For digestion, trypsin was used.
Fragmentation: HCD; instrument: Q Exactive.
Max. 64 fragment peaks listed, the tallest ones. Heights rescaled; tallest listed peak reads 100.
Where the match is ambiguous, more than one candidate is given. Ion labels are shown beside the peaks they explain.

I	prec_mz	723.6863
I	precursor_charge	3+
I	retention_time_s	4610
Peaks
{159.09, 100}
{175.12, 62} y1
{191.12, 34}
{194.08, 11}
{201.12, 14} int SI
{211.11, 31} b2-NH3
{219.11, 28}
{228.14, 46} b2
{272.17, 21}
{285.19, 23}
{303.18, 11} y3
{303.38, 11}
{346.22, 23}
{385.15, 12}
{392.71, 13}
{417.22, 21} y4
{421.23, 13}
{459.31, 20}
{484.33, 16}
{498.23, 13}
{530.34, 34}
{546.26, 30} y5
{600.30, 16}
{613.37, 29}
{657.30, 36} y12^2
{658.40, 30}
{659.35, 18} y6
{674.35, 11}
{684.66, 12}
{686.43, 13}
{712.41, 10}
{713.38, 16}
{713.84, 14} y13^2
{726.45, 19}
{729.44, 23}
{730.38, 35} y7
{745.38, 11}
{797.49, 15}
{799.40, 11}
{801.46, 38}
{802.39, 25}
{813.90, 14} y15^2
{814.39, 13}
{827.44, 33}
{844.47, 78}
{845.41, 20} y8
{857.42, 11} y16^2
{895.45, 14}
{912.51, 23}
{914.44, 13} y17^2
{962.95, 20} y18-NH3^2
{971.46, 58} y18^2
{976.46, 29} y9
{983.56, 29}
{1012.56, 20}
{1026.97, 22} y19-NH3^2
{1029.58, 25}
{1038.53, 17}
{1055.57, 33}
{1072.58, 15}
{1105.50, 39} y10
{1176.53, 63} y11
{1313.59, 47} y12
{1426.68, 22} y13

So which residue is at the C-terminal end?
R (arginine).

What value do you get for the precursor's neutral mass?
The neutral mass is 2168.037 Da, from (m/z − 1.00728) × 3.

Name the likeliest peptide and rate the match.
VQNNSSILHAEMDALENAGR
ID confidence: 99%
Could also be: n/a

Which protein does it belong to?
Cytosine deaminase (HNP87_000867, A0A7J9S719), residues 42 to 61 (not unique: other genes encoding it, 3).

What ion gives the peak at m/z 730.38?
m/z 730.38 is y7: the last 7 residues (ALENAGR), charge 1+.

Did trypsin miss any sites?
None present.

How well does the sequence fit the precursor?
The calculated m/z is 723.6833, so the error is +4.2 ppm.